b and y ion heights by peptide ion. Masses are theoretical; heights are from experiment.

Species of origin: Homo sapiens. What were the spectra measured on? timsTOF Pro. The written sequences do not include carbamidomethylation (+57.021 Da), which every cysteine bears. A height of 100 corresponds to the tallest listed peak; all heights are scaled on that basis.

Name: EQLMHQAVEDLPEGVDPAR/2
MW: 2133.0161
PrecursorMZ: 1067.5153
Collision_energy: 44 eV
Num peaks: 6
343.209 58 y3
840.421 33 y8
1066.499 100 b9
1068.532 67 y10
1197.575 69 y11
1296.643 48 y12

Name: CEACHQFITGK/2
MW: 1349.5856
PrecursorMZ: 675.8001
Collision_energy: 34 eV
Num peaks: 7
361.118 68 b3
565.334 84 y5
658.207 72 b5
693.393 48 y6
933.334 100 b7
990.483 71 y8
1061.520 55 y9

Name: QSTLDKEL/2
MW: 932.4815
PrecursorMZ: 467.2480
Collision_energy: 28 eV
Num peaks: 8
389.239 55 y3
504.266 77 y4
545.257 34 b5
617.350 44 y5
673.352 42 b6
718.398 100 y6
802.394 46 b7
805.430 71 y7

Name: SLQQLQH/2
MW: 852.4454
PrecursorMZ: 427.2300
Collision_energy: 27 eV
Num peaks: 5
284.135 100 y2
329.182 58 b3
397.219 78 y3
525.278 100 y4
653.337 51 y5